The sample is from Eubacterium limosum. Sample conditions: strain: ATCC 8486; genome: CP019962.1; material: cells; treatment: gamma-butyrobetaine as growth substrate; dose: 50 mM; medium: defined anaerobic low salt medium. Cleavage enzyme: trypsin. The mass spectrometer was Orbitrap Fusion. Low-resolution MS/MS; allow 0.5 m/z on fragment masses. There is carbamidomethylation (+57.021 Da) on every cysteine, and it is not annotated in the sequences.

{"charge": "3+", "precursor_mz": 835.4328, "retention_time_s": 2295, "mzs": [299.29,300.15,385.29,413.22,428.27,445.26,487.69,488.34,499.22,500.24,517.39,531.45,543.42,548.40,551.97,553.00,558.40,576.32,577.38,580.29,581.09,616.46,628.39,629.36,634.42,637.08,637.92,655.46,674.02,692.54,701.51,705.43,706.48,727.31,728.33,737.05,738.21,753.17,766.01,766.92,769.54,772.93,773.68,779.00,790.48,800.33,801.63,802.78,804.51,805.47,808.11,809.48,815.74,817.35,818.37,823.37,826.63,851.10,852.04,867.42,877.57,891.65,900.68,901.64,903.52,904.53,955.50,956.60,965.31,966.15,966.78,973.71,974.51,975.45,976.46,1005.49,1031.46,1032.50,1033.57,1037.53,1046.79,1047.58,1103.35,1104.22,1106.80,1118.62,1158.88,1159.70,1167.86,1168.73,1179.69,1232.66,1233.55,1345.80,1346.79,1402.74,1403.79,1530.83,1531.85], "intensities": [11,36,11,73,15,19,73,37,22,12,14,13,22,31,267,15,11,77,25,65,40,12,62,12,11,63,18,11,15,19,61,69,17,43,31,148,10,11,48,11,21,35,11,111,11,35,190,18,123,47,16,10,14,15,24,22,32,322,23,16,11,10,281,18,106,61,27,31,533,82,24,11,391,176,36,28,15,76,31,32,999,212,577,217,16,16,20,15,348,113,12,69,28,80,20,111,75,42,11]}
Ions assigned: 300.15: b3, 413.22: b4, 551.97: y9++, 576.32: b5, 577.38: b5 isotope, 580.29: y10++, 637.08: y11++, 701.51: y12++, 705.43: b6, 706.48: b6 isotope, 737.05: y13++, 766.01: b14++, 779.00: y20+++, 801.63: y14++, 804.51: b7, 851.10: y15++, 900.68: y16++, 903.52: b8, 904.53: b8 isotope, 965.31: y17++, 974.51: y8, 975.45: y8 isotope, 1032.50: b9, 1033.57: b9 isotope, 1037.53: y18-H2O++, 1046.79: y18++, 1103.35: y19++, 1167.86: y20++, 1232.66: b11, 1233.55: b11 isotope, 1345.80: b12, 1346.79: b12 isotope, 1402.74: b13, 1403.79: b13 isotope, 1530.83: b14, 1531.85: b14 isotope
Potential peptides:
1. GLELYEVVEAEIGKPDLEMIEK	99%
Modifications: none
Elemental formula: C112H182N24O38S
Mass error: -0.1 ppm
Bonds covered: 13 of 21
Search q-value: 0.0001
Species: Eubacterium limosum
Precursor neutral mass: 2503.277 Da